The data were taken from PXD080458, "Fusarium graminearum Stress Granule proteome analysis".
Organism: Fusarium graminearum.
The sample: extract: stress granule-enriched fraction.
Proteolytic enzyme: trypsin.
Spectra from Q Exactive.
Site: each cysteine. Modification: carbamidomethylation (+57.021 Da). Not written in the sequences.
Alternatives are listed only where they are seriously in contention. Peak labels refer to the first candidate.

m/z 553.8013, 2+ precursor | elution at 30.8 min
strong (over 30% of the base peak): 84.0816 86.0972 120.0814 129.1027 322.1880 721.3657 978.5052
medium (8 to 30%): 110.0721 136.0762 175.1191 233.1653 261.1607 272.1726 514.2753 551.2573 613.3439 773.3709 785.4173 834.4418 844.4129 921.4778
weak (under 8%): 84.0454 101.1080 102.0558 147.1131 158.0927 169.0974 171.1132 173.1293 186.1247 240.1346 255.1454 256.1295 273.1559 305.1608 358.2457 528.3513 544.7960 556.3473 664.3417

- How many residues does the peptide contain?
  11 residues.

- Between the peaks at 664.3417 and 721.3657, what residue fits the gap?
  The observed gap, 57.0240, agrees with the residue mass of glycine (G), 57.0215.

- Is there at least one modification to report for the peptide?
  Modifications to report: none.

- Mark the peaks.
  y1 +R (175.12) | y2 +F (322.19) | y5 +GGD (551.26) | y6 +I (664.34) | y7 +G (721.37) | y8 +L (834.44) | y9 +S (921.48) | y10 +G (978.51) | b2 +KG (186.12) | b3 +S (273.16) | b6 +LGI (556.35) | b9 +GGD (785.42) | y1-NH3 (158.09) | y2-NH3 (305.16) | b2-NH3 (169.10) | b3-H2O (255.15) | b3-NH3 (256.13) | a1 (101.11) | a6 (528.35) | precursor-H2O 2+ (544.80) | internal LG (171.11) | imm(K-NH3) (84.08) | imm(L/I) (86.10) | imm(F) (120.08)

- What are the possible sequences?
    KGSLGIGGDFR (confidence 99%)